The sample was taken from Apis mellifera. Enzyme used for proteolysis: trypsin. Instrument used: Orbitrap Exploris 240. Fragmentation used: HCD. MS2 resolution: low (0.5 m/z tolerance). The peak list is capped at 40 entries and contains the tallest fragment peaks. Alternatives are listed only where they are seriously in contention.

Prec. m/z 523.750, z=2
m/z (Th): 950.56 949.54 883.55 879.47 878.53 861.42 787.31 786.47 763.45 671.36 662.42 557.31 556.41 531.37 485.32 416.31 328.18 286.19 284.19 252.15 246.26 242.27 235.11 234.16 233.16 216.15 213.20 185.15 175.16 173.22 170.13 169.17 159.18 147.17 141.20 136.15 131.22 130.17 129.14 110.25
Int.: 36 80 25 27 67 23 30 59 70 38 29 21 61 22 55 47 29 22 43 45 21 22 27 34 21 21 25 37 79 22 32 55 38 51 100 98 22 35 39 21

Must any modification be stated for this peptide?
None.

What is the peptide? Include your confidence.
PADTMDIQR
Probability: 0.99

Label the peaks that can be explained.
141.20 a2 | 169.17 b2 | 175.16 y1 | 284.19 b3 | 286.19 y2-NH3 | 416.31 y3 | 531.37 y4 | 662.42 y5 | 763.45 y6 | 861.42 y7-NH3 | 878.53 y7 | 879.47 y7 M+1 | 949.54 y8 | 950.56 y8 M+1

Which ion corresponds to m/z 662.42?
The ion at m/z 662.42 is y5, corresponding to the last 5 residues (MDIQR), charge 1+.

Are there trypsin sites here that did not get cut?
Missed cleavages: none.